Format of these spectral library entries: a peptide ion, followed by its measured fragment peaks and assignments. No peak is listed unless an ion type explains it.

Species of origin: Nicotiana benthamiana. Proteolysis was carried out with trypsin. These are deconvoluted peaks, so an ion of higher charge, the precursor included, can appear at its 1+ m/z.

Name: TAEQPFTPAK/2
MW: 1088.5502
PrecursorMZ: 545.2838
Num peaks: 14
101.0708 17 immonium Q
102.0548 18 immonium E
129.1021 37 y1-H2O
130.0860 16 y1-NH3
145.0969 46 a2
147.1126 43 y1
173.0918 50 b2
201.1232 28 y2-NH3
302.1344 26 b3
315.2028 43 y3
416.2518 13 y4
660.3708 100 y6
771.4027 18 y7-NH3
917.4719 27 y8
Estimated confidence: secure, 99%

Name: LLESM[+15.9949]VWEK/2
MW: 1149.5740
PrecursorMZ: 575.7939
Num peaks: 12
102.0549 15 immonium E
129.1021 35 y1-H2O
130.0863 11 y1-NH3
147.1127 30 y1
199.1805 100 a2
227.1754 41 b2
389.1853 14 y6-H2O++
462.2348 18 y3
795.3700 27 y6
860.4133 35 y7-CH4SO
924.4116 71 y7
1037.4961 27 y8
Estimated confidence: secure, 99%

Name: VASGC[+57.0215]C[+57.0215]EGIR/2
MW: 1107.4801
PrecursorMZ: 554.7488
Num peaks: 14
131.0813 7 int. AS-CO
133.0432 7 immonium C(cam)
143.1178 35 a2
159.0762 7 int. AS
171.1127 29 b2
175.1189 10 y1
345.2244 8 y3
545.7448 10 precursor-H2O++
634.2970 25 y5
794.3283 22 y6
851.3481 22 y7
938.3806 100 y8
991.4081 9 y9-H2O
1009.4142 26 y9
Estimated confidence: secure, 99%